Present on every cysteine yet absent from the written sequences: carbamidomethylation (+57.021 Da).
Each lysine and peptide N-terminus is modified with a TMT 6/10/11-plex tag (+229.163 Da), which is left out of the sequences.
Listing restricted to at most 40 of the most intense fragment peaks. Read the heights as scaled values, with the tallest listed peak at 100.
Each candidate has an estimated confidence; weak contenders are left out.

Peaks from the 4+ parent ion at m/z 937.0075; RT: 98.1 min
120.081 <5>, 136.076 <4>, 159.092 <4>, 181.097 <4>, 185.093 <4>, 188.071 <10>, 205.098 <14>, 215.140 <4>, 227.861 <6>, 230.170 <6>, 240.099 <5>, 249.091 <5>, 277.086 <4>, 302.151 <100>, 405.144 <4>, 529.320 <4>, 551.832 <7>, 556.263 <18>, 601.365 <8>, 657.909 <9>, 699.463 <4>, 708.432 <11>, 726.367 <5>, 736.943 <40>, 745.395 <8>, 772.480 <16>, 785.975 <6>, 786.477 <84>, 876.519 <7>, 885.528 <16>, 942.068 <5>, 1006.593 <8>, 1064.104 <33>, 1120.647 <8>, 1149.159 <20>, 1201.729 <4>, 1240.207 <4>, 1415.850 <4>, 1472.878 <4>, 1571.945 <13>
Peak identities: immonium W 159.092 | y1 205.098 | LT internal 215.140 | cleaved tag 230.170 | TM[Oxidation] internal 249.091 | M[Oxidation]E internal 277.086 | y2 302.151 | M[Oxidation]EQ internal 405.144 | b3 529.320 | b6 2+ 551.832 | PTLED internal 556.263 | b7 2+ 601.365 | b8 2+ 657.909 | b9 2+ 708.432 | b10 2+ 736.943 | b5 745.395 | b11 2+ 786.477 | b13-H2O 2+ 876.519 | b13 2+ 885.528 | b14 2+ 942.068 | b15 2+ 1006.593 | b16 2+ 1064.104 | b17 2+ 1120.647 | b18 2+ 1149.159 | b7 1201.729 | b20-H2O 2+ 1240.207 | b9 1415.850 | b10 1472.878 | b11 1571.945
Candidate: EAVTDKVLTGVPTLEDLGVTLTTM[Oxidation]EQQVPW
Confidence: 0.99
Formula: C161[13C]8H276N36[15N]2O54S | Calculated mass: 3743.9949 Da | Bond coverage: 16 of 29 | Observed mass: 3744.001 Da | Order taken from the database: E1-V3, T4-D5, P12-T13, V19-V28

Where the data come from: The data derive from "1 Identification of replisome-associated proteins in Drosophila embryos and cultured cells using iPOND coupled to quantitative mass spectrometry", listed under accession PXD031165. organism=Drosophila melanogaster. The sample: extract: iPOND streptavidin pull-down of EdU-labelled nascent chromatin; multiplexed conditions: EdU pulse and thymidine chase replicates. Proteolytic enzyme: trypsin. Fragmentation was done with HCD.